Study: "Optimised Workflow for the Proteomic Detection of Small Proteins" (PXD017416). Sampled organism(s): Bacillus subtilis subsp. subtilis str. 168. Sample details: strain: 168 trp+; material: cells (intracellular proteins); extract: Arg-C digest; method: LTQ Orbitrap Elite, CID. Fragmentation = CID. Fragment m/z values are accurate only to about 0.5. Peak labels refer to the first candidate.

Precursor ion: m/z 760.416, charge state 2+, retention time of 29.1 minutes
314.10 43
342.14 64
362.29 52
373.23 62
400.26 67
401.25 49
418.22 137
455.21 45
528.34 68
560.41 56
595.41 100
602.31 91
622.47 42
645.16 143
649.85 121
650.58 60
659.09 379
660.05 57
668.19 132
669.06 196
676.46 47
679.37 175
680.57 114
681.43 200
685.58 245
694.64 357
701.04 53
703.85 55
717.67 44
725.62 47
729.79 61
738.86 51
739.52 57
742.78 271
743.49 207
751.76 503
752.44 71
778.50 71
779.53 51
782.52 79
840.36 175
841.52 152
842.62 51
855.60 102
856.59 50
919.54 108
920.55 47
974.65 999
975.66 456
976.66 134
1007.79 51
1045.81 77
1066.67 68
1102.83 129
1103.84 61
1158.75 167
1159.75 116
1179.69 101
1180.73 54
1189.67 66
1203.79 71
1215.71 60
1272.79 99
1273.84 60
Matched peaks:
y4 362.29
y6 622.47
y7 679.37
y8 778.50
y10 974.65
y11 1102.83
y12 1203.79
y12^2 602.31
y13^2 668.19
b4 418.22
b11 1158.75
b12 1215.71
b13 1272.79
y13-H2O^2 659.09
b4-H2O 400.26
b5-H2O 528.34
precursor-H2O^2 751.76
y10 M+1 975.66
y11 M+1 1103.84
b11 M+1 1159.75
b13 M+1 1273.84
Peptide: ANMTKPVVGFIGGKT (confident)
Modifications: none
Chemical formula: C68H114N18O19S
Calculated mass: 1518.8228 Da
Intensity explained: 48%
Bonds covered: 10 of 14
Source protein: Succinate--CoA ligase [ADP-forming] subunit alpha (sucD, P80865)
Location: 224-238
Organism: Bacillus subtilis
Precursor neutral mass: 1518.817 Da